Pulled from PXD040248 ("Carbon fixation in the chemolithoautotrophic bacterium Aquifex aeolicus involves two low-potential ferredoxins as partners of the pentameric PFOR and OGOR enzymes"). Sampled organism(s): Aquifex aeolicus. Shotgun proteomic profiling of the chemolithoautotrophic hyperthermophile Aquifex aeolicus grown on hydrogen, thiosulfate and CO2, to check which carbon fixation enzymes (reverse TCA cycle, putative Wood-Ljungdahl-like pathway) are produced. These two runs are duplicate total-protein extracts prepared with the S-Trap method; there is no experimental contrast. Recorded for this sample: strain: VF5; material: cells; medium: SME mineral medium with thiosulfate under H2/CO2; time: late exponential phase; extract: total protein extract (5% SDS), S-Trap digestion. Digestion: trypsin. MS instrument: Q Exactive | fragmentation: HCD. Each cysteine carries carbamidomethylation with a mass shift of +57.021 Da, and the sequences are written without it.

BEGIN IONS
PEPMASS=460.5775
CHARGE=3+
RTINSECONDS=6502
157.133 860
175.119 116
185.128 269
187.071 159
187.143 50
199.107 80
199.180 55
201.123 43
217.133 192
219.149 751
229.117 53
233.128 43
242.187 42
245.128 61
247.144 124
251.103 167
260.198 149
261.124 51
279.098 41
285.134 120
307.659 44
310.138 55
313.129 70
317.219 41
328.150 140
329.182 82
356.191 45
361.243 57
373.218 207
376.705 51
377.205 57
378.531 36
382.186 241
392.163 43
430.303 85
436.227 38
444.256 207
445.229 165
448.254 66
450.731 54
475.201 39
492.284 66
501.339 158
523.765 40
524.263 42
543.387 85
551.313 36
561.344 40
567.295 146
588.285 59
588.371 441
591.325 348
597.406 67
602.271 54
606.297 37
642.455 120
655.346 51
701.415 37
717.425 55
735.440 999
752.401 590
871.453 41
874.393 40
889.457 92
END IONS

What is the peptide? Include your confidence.
FVPFHPYMTLK
Posterior probability: 99%

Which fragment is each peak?
mz,ion
219.149,a2
242.187,y2-H2O
247.144,b2
260.198,y2
361.243,y3
376.705,y6 2+
378.531,y9 3+
382.186,int PFH
392.163,int PYM
436.227,y7-H2O 2+
445.229,y7 2+
492.284,y4
567.295,y9 2+
606.297,int PYMTL
655.346,y5
752.401,y6
871.453,y7-H2O
889.457,y7